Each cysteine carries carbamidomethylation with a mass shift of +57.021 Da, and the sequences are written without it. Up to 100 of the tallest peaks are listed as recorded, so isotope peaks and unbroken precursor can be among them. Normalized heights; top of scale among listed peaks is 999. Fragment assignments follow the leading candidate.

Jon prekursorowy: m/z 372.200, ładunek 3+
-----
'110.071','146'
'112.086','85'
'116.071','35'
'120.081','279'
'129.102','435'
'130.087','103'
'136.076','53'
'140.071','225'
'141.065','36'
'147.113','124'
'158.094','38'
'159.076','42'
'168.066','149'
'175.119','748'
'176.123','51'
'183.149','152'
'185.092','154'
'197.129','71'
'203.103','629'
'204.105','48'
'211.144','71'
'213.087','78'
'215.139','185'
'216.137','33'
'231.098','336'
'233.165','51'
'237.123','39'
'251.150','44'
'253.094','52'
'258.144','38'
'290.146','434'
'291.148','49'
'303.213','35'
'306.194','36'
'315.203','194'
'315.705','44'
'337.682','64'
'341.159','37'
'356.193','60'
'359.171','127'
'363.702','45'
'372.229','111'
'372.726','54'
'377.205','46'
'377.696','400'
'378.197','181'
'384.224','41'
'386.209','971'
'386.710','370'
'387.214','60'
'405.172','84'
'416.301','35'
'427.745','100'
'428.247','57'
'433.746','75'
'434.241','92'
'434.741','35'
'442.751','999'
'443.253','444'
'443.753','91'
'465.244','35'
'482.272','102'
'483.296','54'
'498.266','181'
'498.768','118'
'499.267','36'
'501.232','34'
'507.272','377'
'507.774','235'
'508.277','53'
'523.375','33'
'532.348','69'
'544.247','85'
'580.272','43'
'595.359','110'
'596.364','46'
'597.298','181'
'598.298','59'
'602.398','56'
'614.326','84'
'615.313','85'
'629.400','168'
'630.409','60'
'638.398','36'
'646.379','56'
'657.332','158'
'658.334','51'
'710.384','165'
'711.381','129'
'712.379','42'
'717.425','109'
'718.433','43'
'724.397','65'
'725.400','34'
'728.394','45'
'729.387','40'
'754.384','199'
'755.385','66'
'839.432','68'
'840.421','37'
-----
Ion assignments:
  175.119 y1 +R
  290.146 y2 +D
  405.172 y3 +D
  337.682 y5^2 +LR
  386.209 y6^2 +P
  442.751 y7^2 +L
  507.272 y8^2 +E
  231.098 b2 +TE
  158.094 y1-NH3
  544.247 y4-NH3
  657.332 y5-NH3
  754.384 y6-NH3
  377.205 y6-H2O^2
  377.696 y6-NH3^2
  433.746 y7-H2O^2
  434.241 y7-NH3^2
  498.266 y8-H2O^2
  213.087 b2-H2O
  203.103 a2
  183.149 internal LP-CO
  211.144 internal LP
  482.272 internal PLRD
  597.298 internal PLRDD
  112.086 imm. R-NH3
  176.123 y1 iso1
  204.105 a2 iso1
  291.148 y2 iso1
  378.197 y6-NH3^2 iso1
  386.710 y6^2 iso1
  387.214 y6^2 iso2
  434.741 y7-NH3^2 iso1
  443.253 y7^2 iso1
  443.753 y7^2 iso2
  498.768 y8-H2O^2 iso1
  499.267 y8-H2O^2 iso2
  507.774 y8^2 iso1
  508.277 y8^2 iso2
  598.298 internal PLRDD iso1
  658.334 y5-NH3 iso1
  755.385 y6-NH3 iso1
Top candidate: TELPLRDDR
Conf.: confident
Next best: none in contention
Modifications: none; Elemental formula: C46H79N15O17; Share of listed intensity explained: 63%; Backbone bonds with an ion: 7 of 8

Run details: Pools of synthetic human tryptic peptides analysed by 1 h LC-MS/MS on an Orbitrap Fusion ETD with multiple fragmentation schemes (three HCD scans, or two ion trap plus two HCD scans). Sample conditions: run type: standard. Fragmentation | HCD. Origin: chemical peptide synthesis.